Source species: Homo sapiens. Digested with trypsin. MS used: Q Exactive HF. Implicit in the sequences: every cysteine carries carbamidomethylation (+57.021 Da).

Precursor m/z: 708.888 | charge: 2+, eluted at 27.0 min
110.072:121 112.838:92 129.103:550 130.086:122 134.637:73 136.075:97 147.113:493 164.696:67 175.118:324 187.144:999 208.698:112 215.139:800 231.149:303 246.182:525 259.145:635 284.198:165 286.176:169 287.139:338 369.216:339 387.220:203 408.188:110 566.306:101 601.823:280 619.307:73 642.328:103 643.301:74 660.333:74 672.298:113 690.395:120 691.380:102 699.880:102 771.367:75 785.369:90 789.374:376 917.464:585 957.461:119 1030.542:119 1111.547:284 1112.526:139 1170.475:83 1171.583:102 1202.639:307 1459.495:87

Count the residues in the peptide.
Peptide length = 13 residues.

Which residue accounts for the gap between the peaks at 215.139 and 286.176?
A gap of 71.037 fits alanine (A), residue mass 71.037.

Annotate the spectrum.
147.113 y1 +K
246.182 y2 +V
660.333 y6
789.374 y7 +E
917.464 y8 +K
1030.542 y9 +I
566.306 y10 2+ +T
1202.639 y11 +A
601.823 y11 2+
215.139 b2 +TL
286.176 b3 +A
387.220 b4 +T
1171.583 b11
129.103 y1-H2O
130.086 y1-NH3
642.328 y6-H2O
643.301 y6-NH3
771.367 y7-H2O
369.216 b4-H2O
187.144 a2
699.880 prec-H2O 2+

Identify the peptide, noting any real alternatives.
TLATIKEQNGDVK
Est. probability: 99%

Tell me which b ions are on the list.
b2, b3, b4 and b11.

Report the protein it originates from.
26S proteasome non-ATPase regulatory subunit 12 (PSMD12, O00232), residues 148 to 160.

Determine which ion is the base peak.
Ion a2 is the peak at m/z 187.144: the first 2 residues (TL), charge 1+, minus CO.